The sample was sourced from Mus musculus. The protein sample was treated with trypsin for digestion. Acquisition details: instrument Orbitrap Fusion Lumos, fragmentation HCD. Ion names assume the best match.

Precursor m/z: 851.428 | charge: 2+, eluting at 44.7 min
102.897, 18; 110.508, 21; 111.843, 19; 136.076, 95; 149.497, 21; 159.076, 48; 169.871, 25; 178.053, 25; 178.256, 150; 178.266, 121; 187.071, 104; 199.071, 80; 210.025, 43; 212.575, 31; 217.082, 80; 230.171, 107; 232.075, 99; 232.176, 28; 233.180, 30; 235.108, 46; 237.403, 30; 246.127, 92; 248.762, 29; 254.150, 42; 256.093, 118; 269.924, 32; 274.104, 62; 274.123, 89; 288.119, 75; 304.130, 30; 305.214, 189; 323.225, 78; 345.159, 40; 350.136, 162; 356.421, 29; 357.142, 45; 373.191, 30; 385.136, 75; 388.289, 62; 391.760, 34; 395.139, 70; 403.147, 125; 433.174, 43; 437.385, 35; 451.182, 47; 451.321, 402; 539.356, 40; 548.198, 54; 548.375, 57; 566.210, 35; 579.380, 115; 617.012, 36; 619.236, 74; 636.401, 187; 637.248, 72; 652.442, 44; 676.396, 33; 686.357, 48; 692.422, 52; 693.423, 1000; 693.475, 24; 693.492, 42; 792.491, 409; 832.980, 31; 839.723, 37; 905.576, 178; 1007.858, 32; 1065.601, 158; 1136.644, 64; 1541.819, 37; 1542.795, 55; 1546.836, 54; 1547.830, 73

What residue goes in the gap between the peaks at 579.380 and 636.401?
Gap: 57.021 | Match: glycine (G) | Residue mass: 57.021

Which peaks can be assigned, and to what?
693.423	y4
792.491	y5
451.321	y1
305.214	tag ion
636.401	y3
905.576	y6
350.136	internal-GEY
1065.601	y7
403.147	b4
256.093	b3-H2O
579.380	y2
187.071	internal-GE
232.075	internal-AC(+57.02)
136.076	Imm-Y
246.127	internal-C(+57.02)L-CO
274.123	internal-C(+57.02)L
217.082	b2
199.071	b2-H2O
385.136	b4-H2O
288.119	internal-TGE
619.236	b6-H2O
637.248	b6
395.139	internal-YAC(+57.02)
1136.644	y8
274.104	b3
548.198	b5-H2O
159.076	internal-TG
451.182	internal-TGEY
235.108	internal-YA
345.159	internal-AC(+57.02)L
566.210	b5
676.396	y4-NH3
373.191	internal-C(+57.02)LV

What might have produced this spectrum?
{"DTGEYAC(+57.02)LVGGQK(+304.21)": "99%"}

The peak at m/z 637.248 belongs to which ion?
Ion b6 is the peak at m/z 637.248: the first 6 residues (DTGEYA), charge 1+.